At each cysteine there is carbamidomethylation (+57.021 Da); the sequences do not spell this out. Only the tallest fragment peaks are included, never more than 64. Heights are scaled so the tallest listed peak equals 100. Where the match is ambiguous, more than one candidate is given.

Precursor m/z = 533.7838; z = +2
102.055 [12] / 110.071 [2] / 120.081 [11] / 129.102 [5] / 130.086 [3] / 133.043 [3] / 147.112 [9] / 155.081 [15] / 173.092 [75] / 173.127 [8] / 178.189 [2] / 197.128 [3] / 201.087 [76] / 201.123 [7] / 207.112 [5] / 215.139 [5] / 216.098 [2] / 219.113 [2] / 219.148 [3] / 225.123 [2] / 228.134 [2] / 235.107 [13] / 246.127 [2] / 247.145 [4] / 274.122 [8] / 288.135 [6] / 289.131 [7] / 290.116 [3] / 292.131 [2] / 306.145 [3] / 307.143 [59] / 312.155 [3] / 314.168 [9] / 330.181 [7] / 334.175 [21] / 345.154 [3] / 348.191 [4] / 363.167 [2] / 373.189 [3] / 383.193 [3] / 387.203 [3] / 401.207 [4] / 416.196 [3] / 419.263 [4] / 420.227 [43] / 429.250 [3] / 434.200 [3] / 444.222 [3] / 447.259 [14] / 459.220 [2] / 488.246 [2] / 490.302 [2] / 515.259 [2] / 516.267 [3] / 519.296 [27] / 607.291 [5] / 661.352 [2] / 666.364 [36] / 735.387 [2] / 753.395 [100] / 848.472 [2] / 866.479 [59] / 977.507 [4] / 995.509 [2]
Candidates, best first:
1. AEISFVLCK (very high, 99%)
Mods: only the fixed ones
Order taken from the database: A1-E2
Annotated peaks:
102.055 [12] imm. E / 110.071 [2] ? / 120.081 [11] imm. F / 129.102 [5] y1-18 / 130.086 [3] y1-17 / 133.043 [3] imm. C(cam) / 147.112 [9] y1 / 155.081 [15] ? / 173.092 [75] a2 / 173.127 [8] int IS-28 / 178.189 [2] ? / 197.128 [3] ? / 201.087 [76] b2 / 201.123 [7] int IS / 207.112 [5] int SF-28 / 215.139 [5] ? / 216.098 [2] ? / 219.113 [2] ? / 219.148 [3] int FV-28 / 225.123 [2] ? / 228.134 [2] ? / 235.107 [13] int SF / 246.127 [2] int LC-28 / 247.145 [4] int FV / 274.122 [8] int LC / 288.135 [6] ? / 289.131 [7] y2-18 / 290.116 [3] y2-17 / 292.131 [2] ? / 306.145 [3] ? / 307.143 [59] y2 / 312.155 [3] ? / 314.168 [9] b3 / 330.181 [7] int ISF-18 / 334.175 [21] int SFV / 345.154 [3] ? / 348.191 [4] int ISF / 363.167 [2] ? / 373.189 [3] int VLC / 383.193 [3] b4-18 / 387.203 [3] ? / 401.207 [4] b4 / 416.196 [3] ? / 419.263 [4] ? / 420.227 [43] y3 / 429.250 [3] ? / 434.200 [3] ? / 444.222 [3] ? / 447.259 [14] int ISFV / 459.220 [2] ? / 488.246 [2] ? / 490.302 [2] ? / 515.259 [2] ? / 516.267 [3] ? / 519.296 [27] y4 / 607.291 [5] ? / 661.352 [2] ? / 666.364 [36] y5 / 735.387 [2] y6-18 / 753.395 [100] y6 / 848.472 [2] y7-18 / 866.479 [59] y7 / 977.507 [4] y8-18 / 995.509 [2] ?

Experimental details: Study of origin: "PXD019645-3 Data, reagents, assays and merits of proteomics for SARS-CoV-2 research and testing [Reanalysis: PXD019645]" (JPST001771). The proteins underwent trypsin digestion. Source instrument: Orbitrap Fusion Lumos.